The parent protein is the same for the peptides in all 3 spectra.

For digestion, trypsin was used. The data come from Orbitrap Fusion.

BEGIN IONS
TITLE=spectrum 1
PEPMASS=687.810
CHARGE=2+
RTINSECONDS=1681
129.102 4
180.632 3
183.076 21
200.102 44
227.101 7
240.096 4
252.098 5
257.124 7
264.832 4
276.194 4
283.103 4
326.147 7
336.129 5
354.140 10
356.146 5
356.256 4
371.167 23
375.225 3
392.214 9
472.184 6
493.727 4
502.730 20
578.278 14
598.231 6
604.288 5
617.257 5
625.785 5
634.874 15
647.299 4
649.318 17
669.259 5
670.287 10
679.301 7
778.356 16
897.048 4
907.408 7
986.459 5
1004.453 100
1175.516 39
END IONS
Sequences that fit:
1) AQGNPEEAGETSGK: 99%
Labelled peaks: 129.102: y1-H2O, 183.076: b2-NH3, 200.102: b2, 227.101: int(PE), 240.096: b3-NH3, 257.124: b3, 354.140: b4-NH3, 356.146: int(PEE), 371.167: b4, 392.214: y4, 493.727: y10-H2O++, 502.730: y10++, 578.278: y6, 649.318: y7, 679.301: precursor-NH3++, 778.356: y8, 907.408: y9, 1004.453: y10, 1175.516: y12

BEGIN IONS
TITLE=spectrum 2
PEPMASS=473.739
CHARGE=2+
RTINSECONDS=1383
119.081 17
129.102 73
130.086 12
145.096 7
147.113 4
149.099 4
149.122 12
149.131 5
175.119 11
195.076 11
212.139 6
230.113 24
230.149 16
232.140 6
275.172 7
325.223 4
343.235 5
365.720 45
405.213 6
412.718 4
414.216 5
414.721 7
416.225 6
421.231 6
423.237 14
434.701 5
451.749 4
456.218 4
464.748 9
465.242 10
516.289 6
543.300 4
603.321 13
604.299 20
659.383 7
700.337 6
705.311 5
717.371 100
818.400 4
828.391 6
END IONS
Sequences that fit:
1) TQNSGNIGR: 99%
Labelled peaks: 175.119: y1, 230.113: b2, 232.140: y2, 516.289: y5, 603.321: y6, 700.337: y7-NH3, 828.391: y8-NH3

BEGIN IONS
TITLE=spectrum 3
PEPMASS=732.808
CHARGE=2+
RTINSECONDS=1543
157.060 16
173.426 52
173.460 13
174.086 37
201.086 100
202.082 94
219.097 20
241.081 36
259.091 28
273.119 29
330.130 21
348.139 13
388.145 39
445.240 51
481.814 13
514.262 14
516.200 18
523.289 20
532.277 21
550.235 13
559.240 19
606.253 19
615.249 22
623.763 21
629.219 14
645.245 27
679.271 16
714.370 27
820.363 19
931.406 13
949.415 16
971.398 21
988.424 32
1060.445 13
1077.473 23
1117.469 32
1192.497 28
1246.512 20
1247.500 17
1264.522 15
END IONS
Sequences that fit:
1) NSADQEKSQEEEA: 99%
Labelled peaks: 174.086: a2, 201.086: y2-H2O, 202.082: b2, 219.097: y2, 241.081: int(EE-H2O), 259.091: int(EE), 273.119: b3, 330.130: y3-H2O, 348.139: y3, 388.145: b4, 516.200: b5, 550.235: b10-H2O++, 559.240: b10++, 615.249: b11-NH3++, 623.763: b11++, 645.245: b6, 679.271: b12-H2O++, 820.363: y7, 931.406: y8-H2O, 949.415: y8, 971.398: b9-NH3, 988.424: b9, 1060.445: y9-NH3, 1077.473: y9, 1117.469: b10, 1192.497: y10, 1246.512: b11

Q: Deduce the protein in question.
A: CRISPR-associated protein, Csd1 family (CLOSTASPAR_03711, C0D370, [Clostridium] asparagiforme).

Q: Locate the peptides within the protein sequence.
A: AQGNPEEAGETSGK (234-247), TQNSGNIGR (472-480), NSADQEKSQEEEA (705-717).

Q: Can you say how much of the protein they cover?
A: The peptides cover 36 of the 717 residues, i.e. 5%.